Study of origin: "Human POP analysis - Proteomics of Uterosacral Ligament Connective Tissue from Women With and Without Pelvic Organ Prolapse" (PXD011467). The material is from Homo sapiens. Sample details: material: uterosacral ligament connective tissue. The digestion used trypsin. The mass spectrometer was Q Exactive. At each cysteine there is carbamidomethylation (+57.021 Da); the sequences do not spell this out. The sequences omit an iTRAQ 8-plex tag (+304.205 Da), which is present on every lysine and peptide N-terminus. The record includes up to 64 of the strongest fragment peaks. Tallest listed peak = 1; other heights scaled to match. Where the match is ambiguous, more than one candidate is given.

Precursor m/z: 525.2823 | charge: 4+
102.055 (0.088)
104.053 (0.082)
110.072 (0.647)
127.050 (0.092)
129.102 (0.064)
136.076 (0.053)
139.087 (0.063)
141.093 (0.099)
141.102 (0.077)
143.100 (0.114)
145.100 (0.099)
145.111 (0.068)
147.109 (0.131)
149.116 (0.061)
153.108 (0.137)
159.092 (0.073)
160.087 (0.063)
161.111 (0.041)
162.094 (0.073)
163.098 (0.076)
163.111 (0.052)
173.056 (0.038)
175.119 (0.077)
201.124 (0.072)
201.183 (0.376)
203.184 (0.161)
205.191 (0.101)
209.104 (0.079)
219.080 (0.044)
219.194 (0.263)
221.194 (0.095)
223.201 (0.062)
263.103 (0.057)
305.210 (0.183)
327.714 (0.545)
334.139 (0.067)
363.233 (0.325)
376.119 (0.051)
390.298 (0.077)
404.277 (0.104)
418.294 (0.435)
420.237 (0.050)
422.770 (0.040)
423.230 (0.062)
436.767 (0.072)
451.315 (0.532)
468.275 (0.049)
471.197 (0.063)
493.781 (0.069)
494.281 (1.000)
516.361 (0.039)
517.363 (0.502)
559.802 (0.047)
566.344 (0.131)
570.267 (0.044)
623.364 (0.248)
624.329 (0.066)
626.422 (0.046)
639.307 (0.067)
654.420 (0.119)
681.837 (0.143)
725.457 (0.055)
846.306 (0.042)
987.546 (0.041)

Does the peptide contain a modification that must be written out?
No modification to report.

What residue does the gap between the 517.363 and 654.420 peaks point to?
It works out to 137.057, which fits histidine (H) (residue mass 137.059).

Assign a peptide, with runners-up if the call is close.
IVHAFDMEDLGDK (prob. 99%)

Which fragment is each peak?
494.281 b6(2+) | 110.072 immonium H | 327.714 b3(2+) | 451.315 y1 | 517.363 b2 | 418.294 b1 | 363.233 b4(2+) | 623.364 y3 | 305.210 cleaved tag | 681.837 b9(2+) | 566.344 y2 | 654.420 b3 | 102.055 immonium E | 104.053 immonium M | 209.104 internal-HA | 390.298 a1 | 436.767 b5(2+) | 334.139 internal-AFD | 471.197 internal-HAFD | 263.103 internal-FD | 725.457 b4 | 376.119 internal-DME | 559.802 b7(2+) | 626.422 a3 | 987.546 b6 | 173.056 internal-GD

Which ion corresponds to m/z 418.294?
The ion observed at m/z 418.294 is b1. It represents the first residue (I), charge 1+.

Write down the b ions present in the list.
b1, b2, b3, b4, b5, b6, b7 and b9.

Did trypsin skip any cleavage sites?
Missed cleavages: none.